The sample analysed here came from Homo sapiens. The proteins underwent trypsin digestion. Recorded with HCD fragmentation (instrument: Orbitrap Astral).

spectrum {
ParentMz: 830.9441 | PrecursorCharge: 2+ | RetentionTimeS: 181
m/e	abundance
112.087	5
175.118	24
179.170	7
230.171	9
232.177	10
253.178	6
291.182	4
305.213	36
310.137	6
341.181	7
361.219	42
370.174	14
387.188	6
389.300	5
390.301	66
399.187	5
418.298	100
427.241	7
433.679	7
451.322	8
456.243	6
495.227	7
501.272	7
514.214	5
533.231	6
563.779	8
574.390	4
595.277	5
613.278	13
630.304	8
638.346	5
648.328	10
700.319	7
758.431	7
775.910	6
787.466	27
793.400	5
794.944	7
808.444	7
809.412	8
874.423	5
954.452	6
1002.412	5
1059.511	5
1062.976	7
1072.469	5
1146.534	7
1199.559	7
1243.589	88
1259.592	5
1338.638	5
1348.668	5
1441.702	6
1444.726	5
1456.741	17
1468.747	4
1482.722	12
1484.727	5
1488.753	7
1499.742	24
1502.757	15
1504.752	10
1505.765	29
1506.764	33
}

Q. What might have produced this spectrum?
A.
* (+304.21)-IPSGQPETADVSR | 0.99

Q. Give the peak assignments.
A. 112.087: immonium R-NH3 | 175.118: y1+ | 305.213: cleaved tag | 361.219: y3+ | 370.174: PSGQ internal | 387.188: TADV internal | 390.301: a1+ | 399.187: PETA internal | 418.298: b1+ | 514.214: PETAD internal | 574.390: a3+ | 613.278: PETADV internal | 648.328: y6+ | 787.466: b5+ | 874.423: y8+ | 1059.511: y10+ | 1146.534: y11+ | 1243.589: y12+ | 1468.747: b12-H2O+

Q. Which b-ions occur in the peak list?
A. b1 and b5.

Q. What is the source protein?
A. Exopolyphosphatase PRUNE1 (PRUNE1, Q86TP1), residues 368 to 380.

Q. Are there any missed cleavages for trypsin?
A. Zero.